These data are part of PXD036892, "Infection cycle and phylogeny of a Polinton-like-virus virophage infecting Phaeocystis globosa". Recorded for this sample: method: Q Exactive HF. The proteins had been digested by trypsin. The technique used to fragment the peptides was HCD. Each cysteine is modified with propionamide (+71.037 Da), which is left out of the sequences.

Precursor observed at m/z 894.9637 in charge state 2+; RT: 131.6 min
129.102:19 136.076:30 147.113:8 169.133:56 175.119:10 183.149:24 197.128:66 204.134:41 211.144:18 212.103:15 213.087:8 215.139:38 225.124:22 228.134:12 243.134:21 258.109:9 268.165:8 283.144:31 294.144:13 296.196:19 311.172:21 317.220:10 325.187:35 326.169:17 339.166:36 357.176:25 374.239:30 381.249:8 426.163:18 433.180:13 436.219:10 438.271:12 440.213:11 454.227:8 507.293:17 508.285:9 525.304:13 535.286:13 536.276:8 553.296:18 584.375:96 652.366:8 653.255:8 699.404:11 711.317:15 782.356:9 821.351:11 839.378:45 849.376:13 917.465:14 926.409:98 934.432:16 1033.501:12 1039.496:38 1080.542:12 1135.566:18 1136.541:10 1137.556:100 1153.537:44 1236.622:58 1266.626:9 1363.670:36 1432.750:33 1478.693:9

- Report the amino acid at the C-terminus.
  Lysine, i.e. K.

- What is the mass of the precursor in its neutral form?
  Taking the proton mass 1.00728 off the m/z and then multiplying by 2 gives 1787.913 Da.

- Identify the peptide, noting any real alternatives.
  ELNPVVGYW(+31.99)DPLGIGK (90%)

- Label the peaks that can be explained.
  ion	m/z
y(10)	1137.56
y(6)	584.38
internal PV	197.13
y(11)	1236.62
internal PV-CO	169.13
y(2)	204.13
a(2)	215.14
b(3)-H2O	339.17
internal LNP	325.19
y(13)	1432.75
y(4)	374.24
imm Y	136.08
b(3)	357.18
internal PL-CO	183.15
b(2)-H2O	225.12
b(2)	243.13
internal NPV	311.17
internal PVV	296.20
y(1)-H2O	129.10
b(5)	553.30
internal PL	211.14
internal DPL	326.17
internal NP	212.10
y(8)	917.47
b(5)-H2O	535.29
a(5)	525.30
internal PLGIG	438.27
internal LN	228.13
y(9)	1080.54
y(7)	699.40
b(4)-H2O	436.22
y(3)	317.22
internal DP	213.09
y(1)	147.11
internal PLGI	381.25
b(4)	454.23
internal PLG	268.17
b(5)-NH3	536.28
b(6)	652.37

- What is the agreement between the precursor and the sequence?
  The computed m/z is 894.9620; the error is therefore +1.9 ppm.

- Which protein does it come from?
  Uncharacterized protein (PANT1444_LOCUS19390, A0A7S0I1M8, Phaeocystis antarctica), residues 63 to 78.